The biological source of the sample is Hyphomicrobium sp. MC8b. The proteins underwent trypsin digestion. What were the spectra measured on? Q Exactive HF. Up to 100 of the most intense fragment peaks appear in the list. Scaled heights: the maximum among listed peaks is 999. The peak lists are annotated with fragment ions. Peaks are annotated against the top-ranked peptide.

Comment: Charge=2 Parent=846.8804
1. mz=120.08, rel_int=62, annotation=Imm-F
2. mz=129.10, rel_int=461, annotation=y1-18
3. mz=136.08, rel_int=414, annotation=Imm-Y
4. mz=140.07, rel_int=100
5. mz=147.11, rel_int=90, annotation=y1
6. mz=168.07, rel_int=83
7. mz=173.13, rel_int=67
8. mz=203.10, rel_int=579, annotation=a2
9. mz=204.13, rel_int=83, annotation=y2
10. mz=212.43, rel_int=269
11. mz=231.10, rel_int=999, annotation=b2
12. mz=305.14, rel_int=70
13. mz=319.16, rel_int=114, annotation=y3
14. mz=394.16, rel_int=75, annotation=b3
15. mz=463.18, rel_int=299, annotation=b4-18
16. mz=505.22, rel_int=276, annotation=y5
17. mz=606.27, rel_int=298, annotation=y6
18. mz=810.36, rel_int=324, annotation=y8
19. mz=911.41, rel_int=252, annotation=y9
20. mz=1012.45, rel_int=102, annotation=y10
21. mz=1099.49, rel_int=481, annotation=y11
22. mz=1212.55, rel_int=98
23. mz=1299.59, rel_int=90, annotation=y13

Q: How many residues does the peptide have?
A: Number of residues: 16.

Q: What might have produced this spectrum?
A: TEYSISTTGFTGEDGK
Posterior probability: 99%

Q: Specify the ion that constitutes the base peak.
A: That peak, m/z 231.10, is b2: the first 2 residues (TE), charge 1+.